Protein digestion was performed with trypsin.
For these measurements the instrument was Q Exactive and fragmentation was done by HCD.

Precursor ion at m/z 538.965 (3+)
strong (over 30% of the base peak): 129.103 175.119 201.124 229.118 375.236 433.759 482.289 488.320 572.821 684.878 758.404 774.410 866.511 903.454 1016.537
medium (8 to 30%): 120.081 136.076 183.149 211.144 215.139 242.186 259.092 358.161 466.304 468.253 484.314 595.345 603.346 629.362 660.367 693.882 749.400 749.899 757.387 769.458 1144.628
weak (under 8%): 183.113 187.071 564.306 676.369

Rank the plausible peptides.
VEEIKLENGDISLR - high, 99%

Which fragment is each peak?
| m/z | ion |
|---|---|
| 175.119 | y1 |
| 201.124 | a2 |
| 229.118 | b2 |
| 242.186 | int. IK |
| 259.092 | int. EE |
| 358.161 | b3 |
| 375.236 | y3 |
| 484.314 | int. EIKL |
| 488.320 | y4 |
| 564.306 | y10-NH3^2 |
| 572.821 | y10^2 |
| 603.346 | y5 |
| 629.362 | y11^2 |
| 660.367 | y6 |
| 684.878 | y12-H2O^2 |
| 693.882 | y12^2 |
| 749.400 | y13-H2O^2 |
| 749.899 | y13-H2O^2 iso1 |
| 757.387 | y7-NH3 |
| 758.404 | y13^2 |
| 774.410 | y7 |
| 903.454 | y8 |
| 1016.537 | y9 |
| 1144.628 | y10 |

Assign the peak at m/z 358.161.
m/z 358.161: b3, the first 3 residues (VEE), charge 1+.